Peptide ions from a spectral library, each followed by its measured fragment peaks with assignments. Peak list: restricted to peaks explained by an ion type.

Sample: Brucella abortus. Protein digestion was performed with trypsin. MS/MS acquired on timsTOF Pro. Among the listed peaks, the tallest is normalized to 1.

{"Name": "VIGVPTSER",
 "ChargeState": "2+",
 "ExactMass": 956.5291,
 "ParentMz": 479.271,
 "moz": [242.1866,270.1818,295.1521,369.2559,391.1875,492.2429,571.2783,589.2946,688.3589,728.3591,745.3832,858.4633],
 "relInt": [0.02,0.15,0.03,0.03,0.02,0.02,0.16,1.00,0.04,0.01,0.89,0.06],
 "ann": ["a_3+","b_3+","y_5++","b_4+","y_3+","y_4+","y_5-H2O+","y_5+","y_6+","y_7-NH3+","y_7+","y_8+"]}
Probability correct: 0.99